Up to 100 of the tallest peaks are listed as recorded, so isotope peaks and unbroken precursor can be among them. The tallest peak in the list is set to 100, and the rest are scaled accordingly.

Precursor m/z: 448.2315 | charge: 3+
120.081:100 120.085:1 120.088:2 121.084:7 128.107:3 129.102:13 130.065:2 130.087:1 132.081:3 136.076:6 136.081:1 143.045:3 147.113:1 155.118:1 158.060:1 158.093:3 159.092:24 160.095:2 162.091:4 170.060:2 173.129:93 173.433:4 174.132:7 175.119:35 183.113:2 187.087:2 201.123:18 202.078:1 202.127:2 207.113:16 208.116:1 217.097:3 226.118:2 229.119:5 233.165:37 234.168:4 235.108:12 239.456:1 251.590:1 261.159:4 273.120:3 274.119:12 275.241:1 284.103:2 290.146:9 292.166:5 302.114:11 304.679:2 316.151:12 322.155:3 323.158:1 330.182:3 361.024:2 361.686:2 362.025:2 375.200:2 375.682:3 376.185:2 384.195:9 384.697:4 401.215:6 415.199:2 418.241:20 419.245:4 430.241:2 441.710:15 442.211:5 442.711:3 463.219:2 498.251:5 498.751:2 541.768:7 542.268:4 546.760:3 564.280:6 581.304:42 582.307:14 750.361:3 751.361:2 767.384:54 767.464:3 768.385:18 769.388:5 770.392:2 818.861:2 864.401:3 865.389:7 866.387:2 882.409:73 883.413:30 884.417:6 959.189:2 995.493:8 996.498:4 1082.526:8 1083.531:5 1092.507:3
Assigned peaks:
mz,ion
175.12,y1
290.15,y2
418.24,y3
581.30,y4
767.38,y5
384.20,y5(2+)
882.41,y6
441.71,y6(2+)
995.49,y7
498.25,y7(2+)
1082.53,y8
541.77,y8(2+)
261.16,b2
158.09,y1-NH3
273.12,y2-NH3
401.22,y3-NH3
564.28,y4-NH3
750.36,y5-NH3
375.68,y5-NH3(2+)
864.40,y6-H2O
865.39,y6-NH3
330.18,b3-H2O
233.17,a2
173.13,int SI-CO
183.11,int SI-H2O
201.12,int SI
207.11,int FS-CO
217.10,int FS-H2O
229.12,int ID
235.11,int FS
274.12,int DW-CO
292.17,int YK
302.11,int DW
316.15,int SID
415.20,int IDW
463.22,int FSID
120.08,imm(F)
136.08,imm(Y)
159.09,imm(W)
121.08,imm(F) M+1
160.10,imm(W) M+1
174.13,int SI-CO M+1
202.13,int SI M+1
208.12,int FS-CO M+1
234.17,a2 M+1
376.19,y5-NH3(2+) M+1
384.70,y5(2+) M+1
419.25,y3 M+1
442.21,y6(2+) M+1
442.71,y6(2+) M+2
498.75,y7(2+) M+1
542.27,y8(2+) M+1
582.31,y4 M+1
751.36,y5-NH3 M+1
768.39,y5 M+1
769.39,y5 M+2
770.39,y5 M+3
866.39,y6-NH3 M+1
883.41,y6 M+1
884.42,y6 M+2
996.50,y7 M+1
1083.53,y8 M+1
Top hit: LFSIDWYKN(+0.98)R [near certain]
Elemental formula: C64H91N15O17 | Calculated mass: 1341.6717 Da | Precursor error: +0.7 ppm | Backbone bonds with an ion: 8 of 9 | Precursor neutral mass: 1341.673 Da

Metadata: The protease here was trypsin. Which instrument and fragmentation? Orbitrap Fusion and HCD.